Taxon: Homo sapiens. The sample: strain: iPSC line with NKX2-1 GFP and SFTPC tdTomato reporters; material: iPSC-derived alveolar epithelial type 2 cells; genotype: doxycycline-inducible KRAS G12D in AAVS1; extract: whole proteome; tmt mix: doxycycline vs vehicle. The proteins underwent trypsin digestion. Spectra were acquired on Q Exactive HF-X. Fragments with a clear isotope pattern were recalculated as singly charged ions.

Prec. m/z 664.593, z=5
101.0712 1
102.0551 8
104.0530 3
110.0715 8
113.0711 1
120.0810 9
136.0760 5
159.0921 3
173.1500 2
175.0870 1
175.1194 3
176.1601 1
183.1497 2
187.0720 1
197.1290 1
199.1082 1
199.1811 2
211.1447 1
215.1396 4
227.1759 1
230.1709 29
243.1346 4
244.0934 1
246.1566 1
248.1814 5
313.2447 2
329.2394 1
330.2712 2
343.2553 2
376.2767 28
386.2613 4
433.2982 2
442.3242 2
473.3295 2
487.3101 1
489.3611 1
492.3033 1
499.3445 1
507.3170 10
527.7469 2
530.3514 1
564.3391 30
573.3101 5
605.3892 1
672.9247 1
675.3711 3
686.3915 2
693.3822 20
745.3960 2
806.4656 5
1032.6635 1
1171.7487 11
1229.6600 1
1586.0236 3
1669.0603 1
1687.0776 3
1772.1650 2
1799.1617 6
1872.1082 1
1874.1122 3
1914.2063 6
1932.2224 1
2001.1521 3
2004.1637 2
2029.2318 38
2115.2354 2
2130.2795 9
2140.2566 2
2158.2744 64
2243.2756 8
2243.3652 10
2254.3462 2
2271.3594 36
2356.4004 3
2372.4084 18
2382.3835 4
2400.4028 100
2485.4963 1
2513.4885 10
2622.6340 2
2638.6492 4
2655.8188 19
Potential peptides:
- [+229.1629]-GVITVK[+229.1629]DGK[+229.1629]TLNDELEIIEGMK[+229.1629]: confident
Modifications: a TMT 6/10/11-plex tag on the N-terminus, a TMT 6/10/11-plex tag on K6, a TMT 6/10/11-plex tag on K9 and a TMT 6/10/11-plex tag on K22
Elemental formula: C136[13C]16H260N30[15N]4O44S
Calculated monoisotopic mass: 3317.9292 Da
Backbone bonds with an ion: 15 of 21
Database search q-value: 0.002
Species: Homo sapiens
Observed mass: 3317.929 Da
Explained peaks: 102.06 [Imm-E]; 104.05 [Imm-M]; 187.07 [int EG]; 197.13 [int IT-18]; 199.18 [int II-28]; 215.14 [int IT]; 227.18 [int II]; 230.17 [intact tag]; 243.13 [int EL]; 376.28 [y1]; 386.26 [b2]; 499.34 [b3]; 507.32 [y2]; 564.34 [y3]; 675.37 [y4-18]; 693.38 [y4]; 806.47 [y5]; 1171.75 [b7]; 1586.02 [b9]; 1669.06 [b10-18]; 1687.08 [b10]; 1914.21 [b12]; 2029.23 [b13]; 2130.28 [a14]; 2140.26 [b14-18]; 2158.27 [b14]; 2243.37 [a15]; 2254.35 [b15-17]; 2271.36 [b15]; 2372.41 [a16]; 2382.38 [b16-18]; 2400.40 [b16]; 2485.50 [a17]; 2513.49 [b17]